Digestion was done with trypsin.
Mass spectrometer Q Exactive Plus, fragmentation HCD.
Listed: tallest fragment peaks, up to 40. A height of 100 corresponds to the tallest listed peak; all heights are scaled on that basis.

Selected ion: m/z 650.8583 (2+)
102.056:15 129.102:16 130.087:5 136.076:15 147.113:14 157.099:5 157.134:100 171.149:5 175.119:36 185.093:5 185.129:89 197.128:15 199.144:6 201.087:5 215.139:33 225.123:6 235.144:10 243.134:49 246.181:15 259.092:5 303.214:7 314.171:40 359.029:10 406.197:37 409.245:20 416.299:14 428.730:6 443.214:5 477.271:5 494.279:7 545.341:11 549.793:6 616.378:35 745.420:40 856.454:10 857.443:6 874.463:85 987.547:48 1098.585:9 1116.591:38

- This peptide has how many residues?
  Length: 11 residues.

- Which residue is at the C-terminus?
  Arginine [R].

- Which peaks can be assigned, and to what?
  * 175.119 = y1 +R
* 303.214 = y2 +K
* 416.299 = y3 +I
* 545.341 = y4 +E
* 616.378 = y5 +A
* 745.420 = y6 +E
* 874.463 = y7 +E
* 987.547 = y8 +I
* 494.279 = y8++
* 1116.591 = y9 +E
* 185.129 = b2 +AL
* 314.171 = b3 +E
* 856.454 = y7-H2O
* 857.443 = y7-NH3
* 428.730 = y7-H2O++
* 1098.585 = y9-H2O
* 549.793 = y9-H2O++
* 409.245 = b4-H2O
* 157.134 = a2
* 201.087 = int. EA
* 215.139 = int. LE-CO
* 225.123 = int. LE-H2O
* 243.134 = int. LE
* 259.092 = int. EE
* 443.214 = int. IEEA
* 102.056 = imm(E)

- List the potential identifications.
  ALEIEEAEIKR
Posterior probability: 0.99

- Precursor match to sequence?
  Expected m/z 650.8590; deviation -1.1 ppm.

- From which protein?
  DNA-directed RNA polymerase subunit beta (rpoB, A0A291INM5, Methylomonas koyamae), residues 951 to 961.